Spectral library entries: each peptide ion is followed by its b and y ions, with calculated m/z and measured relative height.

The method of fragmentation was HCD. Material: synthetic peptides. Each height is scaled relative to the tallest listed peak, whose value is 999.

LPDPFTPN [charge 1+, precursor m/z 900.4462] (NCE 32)
[211.144,160] b2
[230.114,999] y2
[326.171,509] b3
[331.161,390] y3
[423.224,100] b4
[570.292,260] b5
[575.282,400] y5
[671.340,589] b6
[787.362,120] y7

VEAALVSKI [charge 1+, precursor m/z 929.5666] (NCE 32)
[229.118,270] b2
[260.197,200] y2
[300.155,619] b3
[347.229,320] y3
[371.193,999] b4
[446.297,210] y4
[484.277,879] b5
[559.381,170] y5
[583.345,180] b6
[630.419,90] y6
[701.456,80] y7

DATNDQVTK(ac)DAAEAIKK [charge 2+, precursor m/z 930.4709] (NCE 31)
[187.071,100] b2
[275.208,240] y2
[288.119,100] b3
[459.329,190] y4
[517.189,70] b5
[588.372,50] y5
[608.351,70] y11 2+
[659.409,80] y6
[730.446,200] y7
[837.439,170] y15 2+
[845.473,310] y8
[1015.578,300] y9
[1116.626,999] y10
[1215.694,390] y11
[1458.780,110] y13

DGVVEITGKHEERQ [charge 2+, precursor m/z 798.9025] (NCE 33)
[147.076,120] y1
[173.056,140] b2
[272.124,999] b3
[303.178,170] y2
[371.193,210] b4
[432.220,210] y3
[442.223,40] y7 2+
[492.746,100] y8 2+
[500.235,150] b5
[549.289,60] y9 2+
[561.263,130] y4
[613.810,20] y10 2+
[663.344,80] y11 2+
[698.322,360] y5